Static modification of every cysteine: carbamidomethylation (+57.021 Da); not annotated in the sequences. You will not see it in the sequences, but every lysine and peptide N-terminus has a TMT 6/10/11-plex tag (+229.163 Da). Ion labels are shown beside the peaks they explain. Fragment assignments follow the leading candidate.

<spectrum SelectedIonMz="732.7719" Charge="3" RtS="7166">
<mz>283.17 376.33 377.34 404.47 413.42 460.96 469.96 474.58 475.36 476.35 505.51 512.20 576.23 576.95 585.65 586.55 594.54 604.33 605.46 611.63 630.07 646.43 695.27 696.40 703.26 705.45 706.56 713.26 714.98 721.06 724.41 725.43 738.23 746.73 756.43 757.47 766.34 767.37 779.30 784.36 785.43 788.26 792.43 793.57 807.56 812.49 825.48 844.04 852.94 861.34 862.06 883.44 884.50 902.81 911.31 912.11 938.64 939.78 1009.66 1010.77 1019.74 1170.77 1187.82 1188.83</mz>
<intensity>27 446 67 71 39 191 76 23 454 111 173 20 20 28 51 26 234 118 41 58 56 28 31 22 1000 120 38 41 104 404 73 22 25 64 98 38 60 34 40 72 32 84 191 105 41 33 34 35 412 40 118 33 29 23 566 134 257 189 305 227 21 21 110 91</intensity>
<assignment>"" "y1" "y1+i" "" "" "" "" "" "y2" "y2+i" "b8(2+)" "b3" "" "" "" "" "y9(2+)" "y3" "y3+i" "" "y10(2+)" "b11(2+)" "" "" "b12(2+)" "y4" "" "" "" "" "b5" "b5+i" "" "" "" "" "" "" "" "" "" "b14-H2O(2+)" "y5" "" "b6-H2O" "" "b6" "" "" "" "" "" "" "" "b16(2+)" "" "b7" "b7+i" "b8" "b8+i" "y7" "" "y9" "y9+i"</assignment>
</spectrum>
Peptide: PGQVITIAPANLSTEVK
Confidence in the match: very high, 99%
Competing matches: nothing close
Formula: C93[13C]8H172N22[15N]2O29
Error: +0.3 ppm
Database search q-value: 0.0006
Measured neutral mass: 2195.294 Da
Order taken from the database: P1-Q3, V4-I5, P9-A10

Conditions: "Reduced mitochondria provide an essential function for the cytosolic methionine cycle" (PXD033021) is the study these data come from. organism=Paratrimastix pyriformis. Sample conditions: material: cells; tmt channels: differential centrifugation subcellular fractions (LOPIT). For digestion, trypsin was used. The measurements used Orbitrap Fusion as the mass spectrometer and CID for fragmentation. Expect fragment mass errors of up to 0.5 m/z.